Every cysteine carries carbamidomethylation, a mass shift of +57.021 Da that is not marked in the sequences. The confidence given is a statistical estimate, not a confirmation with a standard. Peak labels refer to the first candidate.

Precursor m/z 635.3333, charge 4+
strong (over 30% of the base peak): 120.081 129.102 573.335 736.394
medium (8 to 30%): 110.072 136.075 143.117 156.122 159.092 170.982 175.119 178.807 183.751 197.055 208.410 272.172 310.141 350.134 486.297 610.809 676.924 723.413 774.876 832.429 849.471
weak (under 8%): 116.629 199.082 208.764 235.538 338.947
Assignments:
175.119 → y1+
272.172 → y2+
486.297 → y4+
573.335 → y5+
736.394 → y6+
849.471 → y7+
832.429 → y14++
350.134 → b3+
110.072 → imm H
120.081 → imm F
136.075 → imm Y
Peptide: FSDLKLNGPQDHSHLLYSTIPR
Conf.: 0.90
Mass error: +0.6 ppm
Matched intensity: 55%
Cleavages seen: 8 of 21
From protein: Catenin delta-1 (CTNND1, O60716)

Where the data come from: In terms of species, the sample is from Homo sapiens. The sample: run type: fraction series; material: kidney cortex biopsy, pooled; fraction: gel slice 07. Proteolysis: trypsin. The experiment used Q Exactive HF as its mass spectrometer.